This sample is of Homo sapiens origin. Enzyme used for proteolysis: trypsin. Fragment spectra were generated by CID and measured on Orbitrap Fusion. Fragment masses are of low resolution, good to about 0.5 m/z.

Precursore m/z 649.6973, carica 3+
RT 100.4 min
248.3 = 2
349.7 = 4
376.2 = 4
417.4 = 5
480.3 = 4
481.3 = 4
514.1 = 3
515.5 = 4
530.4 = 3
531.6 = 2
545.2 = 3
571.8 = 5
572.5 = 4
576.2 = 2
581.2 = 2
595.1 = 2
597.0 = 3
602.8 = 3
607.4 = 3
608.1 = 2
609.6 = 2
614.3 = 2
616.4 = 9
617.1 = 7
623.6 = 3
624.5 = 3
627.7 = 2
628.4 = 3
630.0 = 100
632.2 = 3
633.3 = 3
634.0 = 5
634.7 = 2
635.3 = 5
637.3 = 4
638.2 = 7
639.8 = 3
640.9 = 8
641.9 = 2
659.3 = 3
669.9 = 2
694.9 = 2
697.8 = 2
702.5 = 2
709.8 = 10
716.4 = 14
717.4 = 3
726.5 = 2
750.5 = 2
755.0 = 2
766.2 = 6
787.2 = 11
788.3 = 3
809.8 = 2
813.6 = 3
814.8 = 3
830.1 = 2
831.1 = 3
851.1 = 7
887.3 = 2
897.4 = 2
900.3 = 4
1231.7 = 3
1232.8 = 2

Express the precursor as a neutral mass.
Neutral mass: 1946.070 Da; formula: (m/z − 1.00728) × 3.

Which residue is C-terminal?
R (arginine).

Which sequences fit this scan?
[TMT6plex]-TQSK[Acetyl]PFSIQELELR
Estimated confidence: very strong, 99%

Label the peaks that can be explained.
616.4 y(10)++ | 659.3 y(5)+ | 709.8 b(10)++ | 716.4 b(4)+ | 717.4 b(4)+ isotope | 787.2 y(6)+ | 788.3 y(6)+ isotope | 900.3 y(7)+ | 1231.7 y(10)+ | 1232.8 y(10)+ isotope

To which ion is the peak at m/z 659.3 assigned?
Peak at m/z 659.3, assigned y(5)+: the last 5 residues (ELELR), charge 1+.

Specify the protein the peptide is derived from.
Nuclear receptor corepressor 2 (NCOR2, Q9Y618), residues 2023 to 2036.

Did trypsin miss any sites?
Missed cleavages: none.